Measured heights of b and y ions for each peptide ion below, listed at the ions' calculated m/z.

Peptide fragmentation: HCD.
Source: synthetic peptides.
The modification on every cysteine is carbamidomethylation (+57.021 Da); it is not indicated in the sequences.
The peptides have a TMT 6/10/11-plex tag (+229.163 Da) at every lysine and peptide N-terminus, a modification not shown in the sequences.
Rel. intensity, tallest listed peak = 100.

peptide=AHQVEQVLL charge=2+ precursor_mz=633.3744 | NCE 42
132.102	2	y1
245.186	8	y2
301.207	21	b1
333.200	77	b4 2+
397.722	100	b5 2+
438.266	87	b2
461.751	44	b6 2+
566.325	58	b3
665.393	19	b4
794.436	31	b5
922.494	10	b6

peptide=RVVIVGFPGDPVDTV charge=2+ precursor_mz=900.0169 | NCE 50
118.086	11	y1
219.134	16	y2
386.271	100	b1
485.340	29	b2
500.829	6	b7 2+
584.408	47	b3
697.492	36	b4
796.561	15	b5
853.582	42	b6
1000.651	6	b7
1154.725	3	b9
1269.752	9	b10

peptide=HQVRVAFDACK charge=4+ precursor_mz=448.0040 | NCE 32
268.657	9	y2 2+
307.526	2	b6 3+
367.229	5	b1
375.732	3	b4 2+
376.276	46	y1
394.891	9	b8 3+
418.570	1	b9 3+
425.266	2	b5 2+
460.785	16	b6 2+
534.319	12	b7 2+
536.306	27	y2
591.833	100	b8 2+
607.344	3	y3
627.351	19	b9 2+

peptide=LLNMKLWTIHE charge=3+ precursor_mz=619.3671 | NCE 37
148.060	1	y1
285.119	67	y2
343.254	7	b1
398.203	5	y3
456.338	4	b2
499.251	3	y4
529.843	32	b5 2+
570.381	7	b3
586.385	47	b6 2+
679.425	44	b7 2+
685.330	1	y5
701.422	2	b4
729.949	100	b8 2+
786.491	29	b9 2+

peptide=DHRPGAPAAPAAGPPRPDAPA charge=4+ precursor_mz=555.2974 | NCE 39
187.108	51	y2
319.682	3	b3 2+
345.197	56	b1
410.719	7	y8 2+
424.233	2	b11 3+
432.238	9	b6 2+
480.764	4	b7 2+
482.256	5	b2
499.270	3	b14 3+
516.283	28	b8 2+
551.801	100	b9 2+
583.655	5	b16 3+
600.328	17	b10 2+
635.846	39	b11 2+
638.357	3	b3
654.348	85	b18 3+
671.365	9	b12 2+
678.027	10	b19 3+
678.357	10	y15 2+
699.876	13	b13 2+
723.378	20	y7
820.431	16	y8
877.453	16	y9
948.490	11	y10
1019.527	4	y11
1102.595	2	b9

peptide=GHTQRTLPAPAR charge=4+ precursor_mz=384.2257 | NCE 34
172.108	16	y3 2+
175.119	35	y1
212.629	8	b2 2+
246.156	16	y2
256.153	5	y5 2+
263.153	2	b3 2+
270.491	4	b5 3+
304.173	18	b6 3+
341.868	19	b7 3+
343.209	97	y3
374.219	8	b8 3+
397.898	1	b9 3+
405.233	11	b5 2+
414.246	22	y4
424.251	9	b2
441.269	2	y8 2+
455.756	36	b6 2+
505.299	5	y9 2+
511.299	21	y5
512.298	100	b7 2+
555.823	8	y10 2+
560.825	5	b8 2+
596.343	7	b9 2+
653.357	2	b4

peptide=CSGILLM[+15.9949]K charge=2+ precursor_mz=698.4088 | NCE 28
376.276	72	y1
390.201	86	b1
477.233	41	b2
523.311	41	y2
534.254	38	b3
636.395	47	y3
647.338	100	b4
749.479	50	y4
760.422	87	b5
873.507	65	b6
919.585	18	y6
1006.617	27	y7
1020.542	18	b7

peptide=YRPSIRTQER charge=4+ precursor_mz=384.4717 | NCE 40
175.119	100	y1
275.171	26	b2 2+
304.162	26	y2
323.697	12	b3 2+
334.873	3	b6 3+
345.188	5	y5 2+
367.213	28	b4 2+
381.551	3	y9 3+
393.234	32	b1
401.730	11	y6 2+
423.755	8	b5 2+
445.246	40	y7 2+
493.773	51	y8 2+
533.268	37	y4
552.330	8	b7 2+
802.453	2	y6

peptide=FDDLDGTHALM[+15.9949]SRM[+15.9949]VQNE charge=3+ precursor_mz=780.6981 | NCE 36
148.060	8	y1
262.103	13	y2
377.239	7	b1
390.162	4	y3
492.266	21	b2
565.769	76	b8 2+
570.263	3	y9 2+
601.288	64	b9 2+
607.292	67	b3
657.830	18	b10 2+
674.311	6	y11 2+
720.377	25	b4
731.348	10	b11 2+
753.345	10	y13 2+
792.367	4	y6
835.404	95	b5
852.914	3	b13 2+
879.399	6	y7
892.425	39	b6
926.432	2	b14 2+
993.473	100	b7
1026.434	8	y8
1130.532	6	b8
1139.518	10	y9
1201.569	3	b9
1210.555	9	y10

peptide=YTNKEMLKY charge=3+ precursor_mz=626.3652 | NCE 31
182.081	8	y1
393.234	25	b1
483.295	19	b4 2+
494.281	11	b2
539.339	34	y2
547.816	55	b5 2+
608.324	15	b3
613.336	55	b6 2+
635.386	21	y6 2+
652.423	34	y3
669.878	48	b7 2+
692.407	33	y7 2+
742.931	100	y8 2+
783.464	40	y4
912.506	25	y5
1338.749	7	b7